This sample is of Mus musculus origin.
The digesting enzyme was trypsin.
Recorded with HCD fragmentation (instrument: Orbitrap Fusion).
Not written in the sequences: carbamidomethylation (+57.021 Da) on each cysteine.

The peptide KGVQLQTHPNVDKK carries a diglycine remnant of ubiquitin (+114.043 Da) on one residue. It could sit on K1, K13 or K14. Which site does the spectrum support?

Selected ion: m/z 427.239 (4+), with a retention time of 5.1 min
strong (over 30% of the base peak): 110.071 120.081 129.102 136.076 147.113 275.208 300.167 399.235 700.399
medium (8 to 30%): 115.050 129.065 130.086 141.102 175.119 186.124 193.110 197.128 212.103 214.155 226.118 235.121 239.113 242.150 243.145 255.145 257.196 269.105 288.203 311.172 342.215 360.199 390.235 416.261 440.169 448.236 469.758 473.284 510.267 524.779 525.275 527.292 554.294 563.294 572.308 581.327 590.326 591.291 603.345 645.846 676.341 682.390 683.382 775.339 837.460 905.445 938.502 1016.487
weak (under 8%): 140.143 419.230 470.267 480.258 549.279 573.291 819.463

The site is K1, that is, K(+114.04)GVQLQTHPNVDKK. The site that agrees with b2 at 300.167, b3 at 399.235 and y6 at 700.399 is K1 and not K13. Placement on K1 fits b2 at 300.167, b3 at 399.235 and y6 at 700.399; placement on K14 does not.

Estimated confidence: confident
Peak identities: 110.07 (H immonium), 129.10 (y1-H2O), 130.09 (y1-NH3), 147.11 (y1), 212.10 (internal-PN), 214.16 (internal-QL-CO), 239.11 (internal-TH), 242.15 (internal-QL), 255.15 (b4-H2O++), 257.20 (y2-H2O), 275.21 (y2), 300.17 (b2), 311.17 (internal-PNV), 390.24 (y3), 399.24 (b3), 419.23 (y7++), 469.76 (y8++), 480.26 (internal-LQTH), 510.27 (b4-NH3), 524.78 (y9-H2O++), 525.28 (y9-NH3++), 527.29 (b4), 554.29 (internal-PNVDK), 581.33 (y10-H2O++), 590.33 (y10++), 603.35 (y5), 645.85 (y11-NH3++), 682.39 (y6-H2O), 700.40 (y6), 837.46 (y7), 938.50 (y8)